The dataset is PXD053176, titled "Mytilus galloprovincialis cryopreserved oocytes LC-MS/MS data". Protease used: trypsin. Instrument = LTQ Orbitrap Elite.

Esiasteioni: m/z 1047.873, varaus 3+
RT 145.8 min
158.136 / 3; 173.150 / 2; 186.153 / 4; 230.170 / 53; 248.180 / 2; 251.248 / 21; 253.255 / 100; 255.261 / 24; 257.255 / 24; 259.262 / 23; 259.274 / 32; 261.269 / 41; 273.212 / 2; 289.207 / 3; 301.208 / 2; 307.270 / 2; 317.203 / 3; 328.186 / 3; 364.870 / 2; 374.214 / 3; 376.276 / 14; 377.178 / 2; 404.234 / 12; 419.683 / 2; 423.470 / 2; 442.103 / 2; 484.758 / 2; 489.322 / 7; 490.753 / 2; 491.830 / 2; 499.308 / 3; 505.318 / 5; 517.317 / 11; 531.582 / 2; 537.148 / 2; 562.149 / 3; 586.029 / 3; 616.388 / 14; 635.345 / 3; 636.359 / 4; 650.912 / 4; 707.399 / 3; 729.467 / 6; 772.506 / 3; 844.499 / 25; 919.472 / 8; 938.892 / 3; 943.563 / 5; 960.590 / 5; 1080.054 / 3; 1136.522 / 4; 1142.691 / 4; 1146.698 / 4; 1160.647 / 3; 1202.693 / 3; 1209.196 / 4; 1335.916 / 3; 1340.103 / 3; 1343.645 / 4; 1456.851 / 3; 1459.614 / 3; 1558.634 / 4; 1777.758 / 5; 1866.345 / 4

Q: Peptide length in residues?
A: Number of residues: 21.

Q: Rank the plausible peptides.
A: [TMT6plex]-SSIVLDVK[TMT6plex]PWDDETDM[Oxidation]EAMEK[TMT6plex] [high, 99%]

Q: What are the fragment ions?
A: [(230.170, "cleaved tag"), (844.499, "b6"), (616.388, "b4"), (376.276, "y1"), (404.234, "b2"), (517.317, "b3"), (919.472, "y6-CH4SO"), (489.322, "a3"), (729.467, "b5"), (505.318, "y2"), (943.563, "b7"), (650.912, "b8^2+"), (636.359, "y3"), (1558.634, "y11"), (499.308, "b3-H2O"), (328.186, "int VLD"), (1080.054, "b15^2+"), (289.207, "a1"), (317.203, "b1"), (707.399, "y4")]